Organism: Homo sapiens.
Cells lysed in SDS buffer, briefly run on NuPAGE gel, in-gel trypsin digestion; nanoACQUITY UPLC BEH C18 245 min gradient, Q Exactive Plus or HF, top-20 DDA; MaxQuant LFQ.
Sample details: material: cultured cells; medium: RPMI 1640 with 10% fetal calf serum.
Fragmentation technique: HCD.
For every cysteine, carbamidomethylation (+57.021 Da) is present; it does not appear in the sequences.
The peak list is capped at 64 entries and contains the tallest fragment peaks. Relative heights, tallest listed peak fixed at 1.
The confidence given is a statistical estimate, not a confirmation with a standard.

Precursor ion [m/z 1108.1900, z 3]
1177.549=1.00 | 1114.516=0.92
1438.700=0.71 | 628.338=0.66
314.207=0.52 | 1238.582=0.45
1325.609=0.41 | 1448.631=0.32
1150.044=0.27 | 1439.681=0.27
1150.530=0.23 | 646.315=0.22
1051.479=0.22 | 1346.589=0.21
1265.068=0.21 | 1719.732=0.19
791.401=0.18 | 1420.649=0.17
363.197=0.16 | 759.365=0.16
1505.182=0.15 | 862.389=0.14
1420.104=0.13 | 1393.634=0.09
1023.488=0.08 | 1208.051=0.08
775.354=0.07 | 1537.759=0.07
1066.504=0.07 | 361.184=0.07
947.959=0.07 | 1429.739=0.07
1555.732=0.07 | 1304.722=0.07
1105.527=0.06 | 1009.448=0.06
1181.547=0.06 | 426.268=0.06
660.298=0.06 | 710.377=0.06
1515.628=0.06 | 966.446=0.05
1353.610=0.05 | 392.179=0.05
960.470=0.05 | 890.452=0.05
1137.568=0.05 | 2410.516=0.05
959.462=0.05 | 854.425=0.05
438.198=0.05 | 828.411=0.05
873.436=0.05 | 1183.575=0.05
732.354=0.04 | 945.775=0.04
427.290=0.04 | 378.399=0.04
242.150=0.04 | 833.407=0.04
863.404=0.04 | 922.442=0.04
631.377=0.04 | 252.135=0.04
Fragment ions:
- y3 +STR, 363.197
- y6 +PAD, 646.315
- y7 +E, 775.354
- y8 +S, 862.389
- y9 +F, 1009.448
- y11 +PA, 1177.549
- y13 +TD, 1393.634
- y20^2, 1114.516
- y21^2 +A, 1150.044
- y23^2 +DD, 1265.068
- y24^2 +Y, 1346.589
- y25^2 +F, 1420.104
- y26^2 +G, 1448.631
- y27^2 +L, 1505.182
- b3 +TLV, 314.207
- b4 +L, 427.290
- b6 +GF, 631.377
- y20-H2O^2, 1105.527
- int. PPQD, 438.198
Proposed peptide: TLVLGFYDDAPPQDHFLTDPAFSEPADSTR (strong, 90%)
Mods: none
Calculated mass: 3321.5466 Da
Explained intensity: 46%
Bond coverage: 14 of 29
Protein's organism: Homo sapiens
Measured neutral mass: 3321.548 Da